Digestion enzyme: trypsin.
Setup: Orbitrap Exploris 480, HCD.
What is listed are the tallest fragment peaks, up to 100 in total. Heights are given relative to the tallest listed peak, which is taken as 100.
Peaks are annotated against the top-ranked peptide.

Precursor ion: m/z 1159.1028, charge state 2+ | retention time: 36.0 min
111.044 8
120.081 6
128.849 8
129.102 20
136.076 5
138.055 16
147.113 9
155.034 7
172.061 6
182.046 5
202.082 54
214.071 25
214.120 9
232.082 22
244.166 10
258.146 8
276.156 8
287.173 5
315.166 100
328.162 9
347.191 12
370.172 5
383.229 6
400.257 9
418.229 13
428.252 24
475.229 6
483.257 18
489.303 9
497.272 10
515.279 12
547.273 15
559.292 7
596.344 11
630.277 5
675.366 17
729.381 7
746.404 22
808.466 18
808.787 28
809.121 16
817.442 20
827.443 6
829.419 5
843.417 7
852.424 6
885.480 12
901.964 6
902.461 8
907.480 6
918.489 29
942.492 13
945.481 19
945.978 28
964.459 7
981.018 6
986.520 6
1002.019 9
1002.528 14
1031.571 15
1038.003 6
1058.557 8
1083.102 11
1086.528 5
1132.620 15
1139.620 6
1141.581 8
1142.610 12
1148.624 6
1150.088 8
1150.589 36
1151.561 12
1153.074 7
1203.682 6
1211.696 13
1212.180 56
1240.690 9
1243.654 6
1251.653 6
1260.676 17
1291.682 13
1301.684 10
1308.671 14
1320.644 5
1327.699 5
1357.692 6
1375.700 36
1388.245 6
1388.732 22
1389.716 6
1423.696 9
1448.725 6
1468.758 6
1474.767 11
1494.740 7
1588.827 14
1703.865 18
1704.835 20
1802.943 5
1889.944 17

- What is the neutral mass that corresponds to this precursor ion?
  2316.191 Da = 2 × (m/z − 1.00728).

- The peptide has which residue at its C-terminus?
  It is lysine (K).

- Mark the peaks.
  y1-H2O 129.10; y1 147.11; b2 202.08; internal-NV 214.12; y2-H2O 258.15; y2 276.16; a3 287.17; b3 315.17; y3 347.19; a4 400.26; y4 418.23; b4 428.25; b5-H2O 497.27; b5 515.28; y5 547.27; b6-H2O 596.34; y6 675.37; b7 729.38; y7 746.40; y8 817.44; b8 843.42; y16^2 852.42; y17^2 901.96; y17^2 M+1 902.46; y9 918.49; b9 942.49; y18^2 945.48; y18^2 M+1 945.98; y19^2 1002.02; y19^2 M+1 1002.53; y10 1031.57; y20^2 1058.56; y11 1132.62; p-H2O^2 1150.09; p-NH3^2 1150.59; y12-NH3 1243.65; y12 1260.68; y13-H2O 1357.69; y13 1375.70; y14 1474.77; y15 1588.83; y16 1703.87; y18 1889.94

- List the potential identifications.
  SNLISVDNVDQTLTAAKEAAEK
Posterior probability: 0.99

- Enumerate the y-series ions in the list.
  y1, y2, y3, y4, y5, y6, y7, y8, y9, y10, y11, y12, y13, y14, y15, y16, y17, y18, y19 and y20.